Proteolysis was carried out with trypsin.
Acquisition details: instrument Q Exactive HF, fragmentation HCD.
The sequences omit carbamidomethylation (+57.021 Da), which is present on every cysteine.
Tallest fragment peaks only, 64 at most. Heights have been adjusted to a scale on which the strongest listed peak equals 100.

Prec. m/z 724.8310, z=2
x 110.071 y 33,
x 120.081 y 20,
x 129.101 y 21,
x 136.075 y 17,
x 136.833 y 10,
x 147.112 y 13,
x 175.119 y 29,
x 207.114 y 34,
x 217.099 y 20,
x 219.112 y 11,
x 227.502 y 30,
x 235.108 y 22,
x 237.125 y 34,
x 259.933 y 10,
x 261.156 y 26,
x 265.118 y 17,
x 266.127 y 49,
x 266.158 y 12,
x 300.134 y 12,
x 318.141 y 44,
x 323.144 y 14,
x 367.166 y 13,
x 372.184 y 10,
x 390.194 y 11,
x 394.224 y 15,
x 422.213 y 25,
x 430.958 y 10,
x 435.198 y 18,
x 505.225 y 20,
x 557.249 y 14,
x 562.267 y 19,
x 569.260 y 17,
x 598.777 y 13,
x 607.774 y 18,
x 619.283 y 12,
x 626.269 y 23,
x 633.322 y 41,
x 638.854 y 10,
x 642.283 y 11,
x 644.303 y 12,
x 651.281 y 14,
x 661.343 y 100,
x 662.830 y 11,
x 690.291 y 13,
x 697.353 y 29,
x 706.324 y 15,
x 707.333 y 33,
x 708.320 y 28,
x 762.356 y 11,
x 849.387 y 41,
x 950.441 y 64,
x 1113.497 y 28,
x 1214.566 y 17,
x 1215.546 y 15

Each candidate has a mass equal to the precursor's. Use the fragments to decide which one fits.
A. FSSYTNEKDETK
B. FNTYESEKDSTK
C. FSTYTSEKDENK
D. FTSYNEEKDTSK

C, FSTYTSEKDENK. Matched b and y fragment ions: 4 for A, 1 for B, 13 for C and 4 for D.

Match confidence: 99%
What each peak is: y1 147.112 | y2 261.156 | y3 390.194 | y4 505.225 | y5 633.322 | y6 762.356 | y7 849.387 | y8 950.441 | y9 1113.497 | y9++ 557.249 | y10 1214.566 | y10++ 607.774 | y11++ 651.281 | b2 235.108 | y1-H2O 129.101 | y3-H2O 372.184 | y10-H2O++ 598.777 | y11-H2O++ 642.283 | b2-H2O 217.099 | b3-H2O 318.141 | a2 207.114 | internal-TY 265.118 | Imm-F 120.081 | Imm-Y 136.075